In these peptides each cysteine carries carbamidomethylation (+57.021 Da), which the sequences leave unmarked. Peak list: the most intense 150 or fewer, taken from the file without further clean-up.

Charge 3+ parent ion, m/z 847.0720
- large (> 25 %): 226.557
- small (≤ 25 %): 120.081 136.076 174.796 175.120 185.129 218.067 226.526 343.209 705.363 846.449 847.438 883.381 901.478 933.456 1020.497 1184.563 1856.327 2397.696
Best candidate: LAFYTNQSGVQFYSNNFSQPAR (90%)
Modifications: none
Chemical formula: C115H163N31O35
Monoisotopic mass: 2538.1928 Da
Error: +0.5 ppm
Bonds covered: 6 of 21
Protein: Galactose mutarotase-like protein (FOMPIDRAFT_1155225, S8ER19)
Protein positions: 330-351
Observed mass: 2538.194 Da
Peak assignments: 120.081 [F immonium], 136.076 [Y immonium], 175.120 [y1], 185.129 [b2], 343.209 [y3], 705.363 [y6], 933.456 [y8], 1020.497 [y9]

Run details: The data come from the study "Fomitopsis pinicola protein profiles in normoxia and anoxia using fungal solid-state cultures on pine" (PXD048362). Source organism: Fomitopsis pinicola. The peptides come from proteins digested with trypsin. These spectra were measured on Orbitrap Exploris 480.